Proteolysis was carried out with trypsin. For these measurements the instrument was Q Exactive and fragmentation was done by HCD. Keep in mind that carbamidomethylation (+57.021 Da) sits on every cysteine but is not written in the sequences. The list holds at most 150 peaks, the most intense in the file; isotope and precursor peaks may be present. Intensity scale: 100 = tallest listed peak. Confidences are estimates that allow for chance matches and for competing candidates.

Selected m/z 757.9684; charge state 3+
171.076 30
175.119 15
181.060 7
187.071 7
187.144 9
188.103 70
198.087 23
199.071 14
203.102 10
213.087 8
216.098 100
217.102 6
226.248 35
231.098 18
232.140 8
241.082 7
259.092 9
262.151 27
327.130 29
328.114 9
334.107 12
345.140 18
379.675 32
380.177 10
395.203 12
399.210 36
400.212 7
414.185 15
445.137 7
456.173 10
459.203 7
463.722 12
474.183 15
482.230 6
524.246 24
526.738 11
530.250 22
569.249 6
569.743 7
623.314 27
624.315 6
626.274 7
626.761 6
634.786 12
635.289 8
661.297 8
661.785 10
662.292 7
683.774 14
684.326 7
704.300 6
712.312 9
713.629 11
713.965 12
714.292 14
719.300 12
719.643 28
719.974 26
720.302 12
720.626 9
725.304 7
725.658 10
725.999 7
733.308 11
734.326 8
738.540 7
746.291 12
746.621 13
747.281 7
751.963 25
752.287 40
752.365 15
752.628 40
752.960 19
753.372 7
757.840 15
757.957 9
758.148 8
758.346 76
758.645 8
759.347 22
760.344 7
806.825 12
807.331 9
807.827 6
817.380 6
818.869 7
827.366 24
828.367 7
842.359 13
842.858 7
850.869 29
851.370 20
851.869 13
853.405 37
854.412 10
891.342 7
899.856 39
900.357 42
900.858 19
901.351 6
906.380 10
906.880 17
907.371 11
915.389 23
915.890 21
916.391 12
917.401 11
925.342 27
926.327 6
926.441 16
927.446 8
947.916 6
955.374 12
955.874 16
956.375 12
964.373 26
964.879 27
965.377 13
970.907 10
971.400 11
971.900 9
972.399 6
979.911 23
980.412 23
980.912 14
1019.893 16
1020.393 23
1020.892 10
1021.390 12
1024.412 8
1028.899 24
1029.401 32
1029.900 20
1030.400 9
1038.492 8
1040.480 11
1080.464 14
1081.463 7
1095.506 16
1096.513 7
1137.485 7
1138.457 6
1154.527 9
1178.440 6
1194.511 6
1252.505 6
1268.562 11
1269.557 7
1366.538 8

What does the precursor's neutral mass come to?
2270.883 Da, the result of (m/z minus 1.00728) times 3.

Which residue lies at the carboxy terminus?
Arginine, written R.

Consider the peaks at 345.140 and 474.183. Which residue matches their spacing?
The spacing comes out at 129.043. That corresponds to glutamate (E), residue mass 129.043.

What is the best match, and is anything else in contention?
NTEEGEM[+15.9949]VNNNVS[+79.9663]PMMHSR
Chance of being right: 99%

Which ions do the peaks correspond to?
175.119 = y1, 187.071 = EG internal, 188.103 = a2, 198.087 = b2-H2O, 199.071 = b2-NH3, 203.102 = TE-CO internal, 213.087 = TE-H2O internal, 216.098 = b2, 217.102 = b2 isotope, 231.098 = TE internal, 241.082 = EE-H2O internal, 259.092 = EE internal, 262.151 = y2, 327.130 = b3-H2O, 328.114 = b3-NH3, 334.107 = GEM[+15.9949] internal, 345.140 = b3, 379.675 = y6^2+, 380.177 = y6^2+ isotope, 399.210 = y3, 400.212 = y3 isotope, 414.185 = y7-H3PO4^2+, 456.173 = b4-H2O, 463.722 = y8-H3PO4^2+, 474.183 = b4, 530.250 = y4, 634.786 = y11-H3PO4^2+, 635.289 = y11-H3PO4^2+ isotope, 661.297 = y5, 683.774 = y11^2+, 725.304 = precursor-H3PO4^3+, 733.308 = y12^2+, 751.963 = precursor-H2O^3+, 752.287 = precursor-NH3^3+, 752.628 = precursor-NH3^3+ isotope, 752.960 = precursor-NH3^3+ 2nd isotope, 806.825 = y13^2+, 807.331 = y13^2+ isotope, 807.827 = y13^2+ 2nd isotope, 827.366 = y7-H3PO4, 828.367 = y7-H3PO4 isotope, 842.359 = b8-CH4SO, 850.869 = y15-H3PO4^2+, 851.370 = y15-H3PO4^2+ isotope, 851.869 = y15-H3PO4^2+ 2nd isotope, 891.342 = y15-NH3^2+, 899.856 = y15^2+, 900.357 = y15^2+ isotope, 900.858 = y15^2+ 2nd isotope, 915.389 = y16-H3PO4^2+, 915.890 = y16-H3PO4^2+ isotope, 916.391 = y16-H3PO4^2+ 2nd isotope, 925.342 = y7, 926.441 = y8-H3PO4, 927.446 = y8-H3PO4 isotope, 955.374 = y16-H2O^2+, 955.874 = y16-NH3^2+, 956.375 = y16-NH3^2+ isotope, 964.373 = y16^2+, 964.879 = y16^2+ isotope, 965.377 = y16^2+ 2nd isotope, 979.911 = y17-H3PO4^2+, 980.412 = y17-H3PO4^2+ isotope, 980.912 = y17-H3PO4^2+ 2nd isotope, 1019.893 = y17-H2O^2+, 1020.393 = b9, 1021.390 = b9 isotope, 1024.412 = y8, 1028.899 = y17^2+, 1029.401 = y17^2+ isotope, 1029.900 = y17^2+ 2nd isotope, 1030.400 = y17^2+ 3rd isotope, 1040.480 = y9-H3PO4, 1138.457 = y9, 1154.527 = y10-H3PO4, 1252.505 = y10, 1268.562 = y11-H3PO4, 1269.557 = y11-H3PO4 isotope, 1366.538 = y11